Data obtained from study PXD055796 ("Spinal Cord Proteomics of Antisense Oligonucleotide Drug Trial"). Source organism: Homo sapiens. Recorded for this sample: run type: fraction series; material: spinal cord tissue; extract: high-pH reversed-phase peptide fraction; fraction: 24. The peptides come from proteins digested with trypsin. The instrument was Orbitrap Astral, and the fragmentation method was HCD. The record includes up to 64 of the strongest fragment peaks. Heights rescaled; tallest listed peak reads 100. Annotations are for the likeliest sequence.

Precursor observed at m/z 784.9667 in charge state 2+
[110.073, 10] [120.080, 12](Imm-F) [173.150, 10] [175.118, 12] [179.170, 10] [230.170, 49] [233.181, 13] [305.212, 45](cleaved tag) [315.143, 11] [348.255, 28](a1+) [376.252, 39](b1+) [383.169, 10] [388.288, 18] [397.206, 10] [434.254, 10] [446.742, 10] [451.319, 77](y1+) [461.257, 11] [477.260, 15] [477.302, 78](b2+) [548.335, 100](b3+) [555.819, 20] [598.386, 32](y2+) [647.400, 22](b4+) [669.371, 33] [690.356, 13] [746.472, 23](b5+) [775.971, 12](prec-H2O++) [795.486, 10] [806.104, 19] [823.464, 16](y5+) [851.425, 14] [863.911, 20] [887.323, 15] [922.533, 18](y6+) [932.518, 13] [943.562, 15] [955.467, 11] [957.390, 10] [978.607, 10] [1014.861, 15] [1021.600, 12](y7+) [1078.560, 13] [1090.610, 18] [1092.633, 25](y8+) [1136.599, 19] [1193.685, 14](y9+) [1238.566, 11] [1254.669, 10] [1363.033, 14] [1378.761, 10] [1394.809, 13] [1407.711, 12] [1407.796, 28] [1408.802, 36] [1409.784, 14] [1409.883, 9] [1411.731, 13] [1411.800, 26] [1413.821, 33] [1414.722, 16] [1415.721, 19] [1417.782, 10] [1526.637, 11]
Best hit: [+304.2071]-ATAVVD[-18.0106]GAFK[+304.2071]
Probability: 0.85
Runners-up: none
Modifications: a TMTpro tag on the N-terminus, dehydration on D6 and a TMTpro tag on K10 | Formula: C60[13C]14H119N13[15N]4O19 | Monoisotopic mass: 1567.9219 Da | Precursor error: -2.0 ppm | Intensity explained: 42% | Bond coverage: 7 of 9 | Organism: Homo sapiens | Observed mass: 1567.919 Da